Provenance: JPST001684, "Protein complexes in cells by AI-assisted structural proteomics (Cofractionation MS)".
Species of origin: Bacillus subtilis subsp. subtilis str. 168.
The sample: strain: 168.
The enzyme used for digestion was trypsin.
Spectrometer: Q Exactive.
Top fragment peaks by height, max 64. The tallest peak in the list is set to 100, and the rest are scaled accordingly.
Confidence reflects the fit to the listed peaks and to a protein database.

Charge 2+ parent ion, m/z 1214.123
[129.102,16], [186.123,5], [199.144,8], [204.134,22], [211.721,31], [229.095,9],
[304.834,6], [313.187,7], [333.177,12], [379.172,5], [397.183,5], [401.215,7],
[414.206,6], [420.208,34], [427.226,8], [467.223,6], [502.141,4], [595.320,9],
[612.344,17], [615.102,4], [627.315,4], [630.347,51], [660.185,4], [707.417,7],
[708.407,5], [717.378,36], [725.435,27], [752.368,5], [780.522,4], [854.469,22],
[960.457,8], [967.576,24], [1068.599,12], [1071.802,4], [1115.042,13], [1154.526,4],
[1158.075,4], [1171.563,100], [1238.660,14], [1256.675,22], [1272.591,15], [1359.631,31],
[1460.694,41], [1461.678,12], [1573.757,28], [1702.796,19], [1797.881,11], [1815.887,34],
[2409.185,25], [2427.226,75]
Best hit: VVNNGKLEITSTPNQDSPLSEGK
Assignment confidence: 99%
Other candidates: n/a
Calculated mass: 2426.2289 Da; Share of listed intensity explained: 85%; Cleavages seen: 16 of 22; Termini: one end was not made by the enzyme; Stretches of unproven order: G5-K6, P13-N14, Q15-D16, P18-L19, G22-K23
Matched peaks: y2 204.134, y3 333.177, y4 420.208, y6 630.347, y7 717.378, y9 960.457, y11 1171.563, y12 1272.591, y13 1359.631, y14 1460.694, y15 1573.757, y16 1702.796, y17 1815.887, y21^2+ 1115.042, b2 199.144, b3 313.187, b4 427.226, b6 612.344, b7 725.435, b8 854.469, b9 967.576, b10 1068.599, b12 1256.675, b17 1797.881, y1-H2O 129.102, y2-H2O 186.123, y11-NH3 1154.526, b5-NH3 467.223, b6-NH3 595.320, b7-H2O 707.417, b7-NH3 708.407, b12-H2O 1238.660, p 2427.226, int. NNGK 414.206